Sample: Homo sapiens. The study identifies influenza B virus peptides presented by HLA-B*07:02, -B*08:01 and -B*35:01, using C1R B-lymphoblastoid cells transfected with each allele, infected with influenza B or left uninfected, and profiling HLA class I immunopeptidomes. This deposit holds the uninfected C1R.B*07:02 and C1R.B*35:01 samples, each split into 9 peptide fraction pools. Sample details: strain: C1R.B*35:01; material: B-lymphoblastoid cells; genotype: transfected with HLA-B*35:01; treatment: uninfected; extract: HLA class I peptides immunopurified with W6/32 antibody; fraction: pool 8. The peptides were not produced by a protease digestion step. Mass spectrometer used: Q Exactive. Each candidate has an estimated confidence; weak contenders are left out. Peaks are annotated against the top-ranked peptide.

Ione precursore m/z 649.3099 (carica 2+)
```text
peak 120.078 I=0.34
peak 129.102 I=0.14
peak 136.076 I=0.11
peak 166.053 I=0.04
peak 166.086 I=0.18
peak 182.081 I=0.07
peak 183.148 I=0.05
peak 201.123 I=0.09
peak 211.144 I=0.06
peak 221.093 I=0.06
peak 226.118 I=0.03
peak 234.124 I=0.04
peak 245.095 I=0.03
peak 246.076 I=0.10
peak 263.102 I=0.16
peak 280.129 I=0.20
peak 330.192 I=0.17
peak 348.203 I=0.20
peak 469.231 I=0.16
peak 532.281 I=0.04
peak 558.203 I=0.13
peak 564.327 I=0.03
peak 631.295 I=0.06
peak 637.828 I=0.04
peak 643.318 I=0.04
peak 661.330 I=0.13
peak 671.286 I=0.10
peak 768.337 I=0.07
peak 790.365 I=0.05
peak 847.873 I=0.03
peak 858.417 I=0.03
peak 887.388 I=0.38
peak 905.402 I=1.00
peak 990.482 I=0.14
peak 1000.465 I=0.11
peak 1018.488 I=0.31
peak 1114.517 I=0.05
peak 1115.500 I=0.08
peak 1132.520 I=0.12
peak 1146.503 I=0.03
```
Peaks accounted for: 166.086 -> y1 +F, 280.129 -> y2 +N, 348.203 -> b3 +HPI, 532.281 -> b5 +PS, 661.330 -> b6 +E, 790.365 -> b7 +E, 905.402 -> b8 +D, 1018.488 -> b9 +I, 1132.520 -> b10 +N, 263.102 -> y2-NH3, 330.192 -> b3-H2O, 643.318 -> b6-H2O, 887.388 -> b8-H2O, 1000.465 -> b9-H2O, 1114.517 -> b10-H2O, 1115.500 -> b10-NH3, 990.482 -> a9, 183.148 -> internal PI-CO, 211.144 -> internal PI, 558.203 -> internal PSEED, 671.286 -> internal PSEEDI, 120.078 -> F immonium
Possible peptides: {"HPIPSEEDINF": "secure"}
Precursor error: +5.1 ppm
Intensity explained: 78%
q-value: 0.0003
Source protein: Glycerol-3-phosphate dehydrogenase, mitochondrial (GPD2, P43304)
Protein's organism: Homo sapiens
Residues the ladder does not order: H1-I3, P4-S5